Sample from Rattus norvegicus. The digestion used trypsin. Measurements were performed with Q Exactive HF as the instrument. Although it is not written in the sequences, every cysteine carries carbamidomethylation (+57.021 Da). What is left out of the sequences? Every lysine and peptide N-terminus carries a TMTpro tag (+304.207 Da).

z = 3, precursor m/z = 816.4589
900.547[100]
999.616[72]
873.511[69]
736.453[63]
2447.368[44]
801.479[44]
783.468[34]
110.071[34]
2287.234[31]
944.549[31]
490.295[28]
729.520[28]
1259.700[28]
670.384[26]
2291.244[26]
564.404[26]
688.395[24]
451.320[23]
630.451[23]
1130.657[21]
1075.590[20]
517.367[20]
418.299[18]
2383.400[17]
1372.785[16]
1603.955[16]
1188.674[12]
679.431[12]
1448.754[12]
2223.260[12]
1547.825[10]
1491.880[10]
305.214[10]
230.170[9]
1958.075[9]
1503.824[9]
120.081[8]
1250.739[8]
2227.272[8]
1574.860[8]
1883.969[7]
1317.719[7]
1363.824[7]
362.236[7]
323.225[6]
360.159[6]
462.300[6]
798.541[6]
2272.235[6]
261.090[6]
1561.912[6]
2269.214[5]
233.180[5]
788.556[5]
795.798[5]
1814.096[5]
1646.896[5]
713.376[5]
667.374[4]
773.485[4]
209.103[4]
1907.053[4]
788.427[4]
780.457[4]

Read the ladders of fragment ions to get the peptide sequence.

Since the precursor at m/z 816.4589 has charge 3+, its neutral mass is 2446.355 Da.

y series, reading in from the C-terminus, initial value water plus a proton (19.018):
y1 451.320: +432.302 = K(+304.21)
y2 564.404: +113.084 = L/I
y3 679.431: +115.027 = D
y4 736.453: +57.022 = G
y5 873.511: +137.058 = H
y6 944.549: +71.038 = A
y7 1075.590: +131.041 = M
y8 1188.674: +113.084 = L/I
y9 1317.719: +129.045 = E
y10 1448.754: +131.035 = M
y11 1547.825: +99.071 = V
y12 1646.896: +99.071 = V
y? 1958.075: +311.179 = an open gap
Last y -> MH+ (whole peptide): 489.29 = perhaps A + N, or G + Q, after taking off the terminal +304.21 (order unknown)

b ladder as read from the N-terminus, with a proton (1.007) as the base:
b1 362.236: +361.229 = G with the terminal +304.21
b2 490.295: +128.059 = Q
b4 688.395: +198.100 = perhaps P + T (order unknown)
b5 801.479: +113.084 = L/I
b6 900.547: +99.068 = V
b7 999.616: +99.069 = V
b8 1130.657: +131.041 = M
b9 1259.700: +129.043 = E
b10 1372.785: +113.085 = L/I
b11 1503.824: +131.039 = M
b12 1574.860: +71.036 = A
b? 1883.969: +309.109 = an open gap
Between the last b ion and the whole peptide (MH+ - H2O): 545.38 = perhaps K(+304.21) + L/I (order unknown)

These singly charged ions give only part of the sequence: GQ[198.100 Da]LVVMELMAHGDLK. I and L are not distinguished.

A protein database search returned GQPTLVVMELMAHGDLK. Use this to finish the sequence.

198.100: PT, 198.100 by calculation
Total: 2446.357 Da calculated, 2446.355 Da from the precursor.

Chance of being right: 99%
Interpreted peaks:
y1 451.32
y2 564.40
y3 679.43
y4 736.45
y5 873.51
y6 944.55
y7 1075.59
y8 1188.67
y9 1317.72
y10 1448.75
y11 1547.83
y12 1646.90
y15 1958.08
b1 362.24
b2 490.30
b4 688.40
b5 801.48
b6 900.55
b7 999.62
b8 1130.66
b9 1259.70
b10 1372.79
b11 1503.82
b12 1574.86
b15 1883.97
b4-H2O 670.38
b5-H2O 783.47
a2 462.30
a5 773.49
prec 2447.37
int(AH) 209.10
int(ME) 261.09
int(VME) 360.16
immonium H 110.07
intact tag 305.21